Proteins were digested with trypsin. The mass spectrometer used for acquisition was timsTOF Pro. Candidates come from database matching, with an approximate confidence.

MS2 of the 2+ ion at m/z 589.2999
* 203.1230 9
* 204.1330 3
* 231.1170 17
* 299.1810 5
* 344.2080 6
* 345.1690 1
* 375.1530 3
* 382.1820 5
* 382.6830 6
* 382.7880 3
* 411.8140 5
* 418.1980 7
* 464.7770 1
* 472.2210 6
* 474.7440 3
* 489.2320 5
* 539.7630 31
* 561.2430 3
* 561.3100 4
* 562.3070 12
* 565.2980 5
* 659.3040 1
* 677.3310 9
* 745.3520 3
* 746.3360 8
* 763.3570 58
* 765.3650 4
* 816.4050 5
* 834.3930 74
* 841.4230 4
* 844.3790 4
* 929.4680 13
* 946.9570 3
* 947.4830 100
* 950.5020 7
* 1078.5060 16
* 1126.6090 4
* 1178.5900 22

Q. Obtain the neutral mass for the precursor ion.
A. Mass (neutral) 1176.585 Da, computed as (m/z − 1.00728) × 2.

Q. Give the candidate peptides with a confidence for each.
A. VMLASDEKER
Match probability: 0.99
Runners-up: n/a

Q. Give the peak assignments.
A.
763.36 → y6
382.18 → y6++
834.39 → y7
947.48 → y8
1078.51 → y9
539.76 → y9++
231.12 → b2
746.34 → b7
659.30 → y5-NH3
745.35 → y6-H2O
929.47 → y8-H2O
203.12 → a2

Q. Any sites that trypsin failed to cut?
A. 1 found, after K8.

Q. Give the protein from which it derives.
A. Anthranilate synthase component I and chorismate binding protein (Fjoh_2137, A5FI14), residues 265 to 274.